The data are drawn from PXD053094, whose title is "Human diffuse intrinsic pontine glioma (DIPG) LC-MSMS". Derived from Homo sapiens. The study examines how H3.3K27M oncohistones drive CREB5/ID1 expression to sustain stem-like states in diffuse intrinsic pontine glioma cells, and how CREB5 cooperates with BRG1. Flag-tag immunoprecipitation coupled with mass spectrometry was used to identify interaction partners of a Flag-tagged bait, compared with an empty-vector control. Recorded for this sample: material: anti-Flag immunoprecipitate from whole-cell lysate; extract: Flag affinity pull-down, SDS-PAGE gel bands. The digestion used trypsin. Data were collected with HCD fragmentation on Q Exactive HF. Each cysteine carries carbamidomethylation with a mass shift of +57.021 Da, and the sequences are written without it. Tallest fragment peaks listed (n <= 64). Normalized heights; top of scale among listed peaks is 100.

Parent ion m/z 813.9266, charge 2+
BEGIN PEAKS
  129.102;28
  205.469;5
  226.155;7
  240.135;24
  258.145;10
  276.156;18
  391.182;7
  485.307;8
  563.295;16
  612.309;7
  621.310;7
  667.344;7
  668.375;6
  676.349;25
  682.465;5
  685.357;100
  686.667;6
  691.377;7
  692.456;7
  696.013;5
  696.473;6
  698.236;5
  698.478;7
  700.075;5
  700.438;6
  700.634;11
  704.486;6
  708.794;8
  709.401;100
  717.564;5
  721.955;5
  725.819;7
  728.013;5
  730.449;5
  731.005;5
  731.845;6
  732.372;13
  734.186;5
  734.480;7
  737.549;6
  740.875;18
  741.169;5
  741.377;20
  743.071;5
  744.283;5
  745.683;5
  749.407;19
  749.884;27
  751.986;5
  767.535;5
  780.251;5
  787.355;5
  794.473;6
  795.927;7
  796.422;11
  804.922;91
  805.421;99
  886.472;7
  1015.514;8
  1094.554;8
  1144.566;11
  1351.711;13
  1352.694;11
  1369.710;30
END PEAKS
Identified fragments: 276.156 -> y(2) +EK, 391.182 -> y(3) +D, 886.472 -> y(7), 1015.514 -> y(8) +E, 1144.566 -> y(9) +E, 1369.710 -> y(11) +PK, 685.357 -> y(11)++, 749.407 -> y(12)++ +K, 258.145 -> b(2) +EK, 741.377 -> b(6), 1351.711 -> b(11), 676.349 -> b(11)++, 740.875 -> b(12)++ +E, 129.102 -> y(1)-H2O, 1352.694 -> y(11)-NH3, 240.135 -> b(2)-H2O, 667.344 -> b(11)-H2O++, 732.372 -> b(12)-NH3++, 804.922 -> p-H2O++, 805.421 -> p-NH3++, 226.155 -> int(KP)
Interpretation: EKPKEERPNKDEK [firm]
Modified residues: none
Formula: C68H115N21O25
Monoisotopic mass: 1625.8373 Da
Precursor mass error: +0.8 ppm
Protein: THO complex subunit 2 (THOC2, Q8NI27)
Location: 1301-1313
Protein's organism: Homo sapiens